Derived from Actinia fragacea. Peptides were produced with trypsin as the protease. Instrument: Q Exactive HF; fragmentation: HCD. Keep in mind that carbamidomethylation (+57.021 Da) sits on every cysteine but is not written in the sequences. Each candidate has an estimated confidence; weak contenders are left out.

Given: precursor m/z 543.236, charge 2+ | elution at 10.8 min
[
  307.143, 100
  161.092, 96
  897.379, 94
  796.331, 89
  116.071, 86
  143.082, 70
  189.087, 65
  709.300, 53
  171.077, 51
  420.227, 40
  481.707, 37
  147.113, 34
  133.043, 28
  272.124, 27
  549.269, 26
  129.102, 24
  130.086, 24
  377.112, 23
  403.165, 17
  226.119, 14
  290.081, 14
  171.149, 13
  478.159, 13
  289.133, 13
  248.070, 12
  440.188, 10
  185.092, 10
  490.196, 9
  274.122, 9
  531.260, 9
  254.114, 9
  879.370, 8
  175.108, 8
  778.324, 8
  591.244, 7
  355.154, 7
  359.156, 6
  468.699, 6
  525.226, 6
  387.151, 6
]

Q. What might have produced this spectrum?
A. STTSCELCK [0.99]

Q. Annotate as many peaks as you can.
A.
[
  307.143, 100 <y2>
  161.092, 96 <a2>
  897.379, 94 <y7>
  796.331, 89 <y6>
  116.071, 86 <n/a>
  143.082, 70 <n/a>
  189.087, 65 <b2>
  709.300, 53 <y5>
  171.077, 51 <b2-H2O>
  420.227, 40 <y3>
  481.707, 37 <n/a>
  147.113, 34 <y1>
  133.043, 28 <imm C(cam)>
  272.124, 27 <b3-H2O>
  549.269, 26 <y4>
  129.102, 24 <y1-H2O>
  130.086, 24 <y1-NH3>
  377.112, 23 <int SCE>
  403.165, 17 <int CEL>
  226.119, 14 <n/a>
  290.081, 14 <int CE>
  171.149, 13 <n/a>
  478.159, 13 <int TSCE>
  289.133, 13 <y2-H2O>
  248.070, 12 <int SC>
  440.188, 10 <y7-H2O 2+>
  185.092, 10 <n/a>
  490.196, 9 <int SCEL>
  274.122, 9 <int LC>
  531.260, 9 <y4-H2O>
  254.114, 9 <n/a>
  879.370, 8 <y7-H2O>
  175.108, 8 <n/a>
  778.324, 8 <y6-H2O>
  591.244, 7 <n/a>
  355.154, 7 <y5 2+>
  359.156, 6 <b4-H2O>
  468.699, 6 <n/a>
  525.226, 6 <n/a>
  387.151, 6 <n/a>
]